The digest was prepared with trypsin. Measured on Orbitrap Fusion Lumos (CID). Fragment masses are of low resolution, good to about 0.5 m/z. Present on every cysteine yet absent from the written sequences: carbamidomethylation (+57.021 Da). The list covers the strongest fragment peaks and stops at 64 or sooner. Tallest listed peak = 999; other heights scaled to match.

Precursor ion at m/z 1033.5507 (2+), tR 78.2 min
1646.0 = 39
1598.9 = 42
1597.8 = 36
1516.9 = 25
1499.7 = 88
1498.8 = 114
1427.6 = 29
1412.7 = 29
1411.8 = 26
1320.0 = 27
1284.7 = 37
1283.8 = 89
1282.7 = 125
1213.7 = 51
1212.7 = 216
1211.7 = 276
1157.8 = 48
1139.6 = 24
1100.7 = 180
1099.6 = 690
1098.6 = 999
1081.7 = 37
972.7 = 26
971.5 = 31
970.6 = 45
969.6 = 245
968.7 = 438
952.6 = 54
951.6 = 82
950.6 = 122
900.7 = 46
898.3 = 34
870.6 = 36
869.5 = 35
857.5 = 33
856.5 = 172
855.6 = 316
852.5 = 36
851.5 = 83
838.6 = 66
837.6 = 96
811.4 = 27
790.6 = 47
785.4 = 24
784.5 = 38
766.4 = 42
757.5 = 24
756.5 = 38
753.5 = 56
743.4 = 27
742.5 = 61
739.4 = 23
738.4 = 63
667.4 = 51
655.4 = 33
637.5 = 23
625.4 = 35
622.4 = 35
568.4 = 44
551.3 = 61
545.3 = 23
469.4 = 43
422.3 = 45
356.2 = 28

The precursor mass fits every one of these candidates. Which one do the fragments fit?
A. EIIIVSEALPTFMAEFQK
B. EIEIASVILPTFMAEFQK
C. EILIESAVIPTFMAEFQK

Answer: A

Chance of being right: 0.99
What each peak is: 356.2 is b3 | 422.3 is y3 | 469.4 is b4 | 551.3 is y4 | 568.4 is b5 | 622.4 is y5 | 637.5 is b6-18 | 655.4 is b6 | 753.5 is y6 | 756.5 is a7 | 784.5 is b7 | 785.4 is b7 13C | 837.6 is b8-18 | 855.6 is b8 | 856.5 is b8 13C | 950.6 is b9-18 | 951.6 is b9-18 13C | 968.7 is b9 | 969.6 is b9 13C | 1098.6 is y9 | 1099.6 is y9 13C | 1211.7 is y10 | 1212.7 is y10 13C | 1282.7 is y11 | 1283.8 is y11 13C | 1411.8 is y12 | 1498.8 is y13 | 1499.7 is y13 13C | 1597.8 is y14 | 1598.9 is y14 13C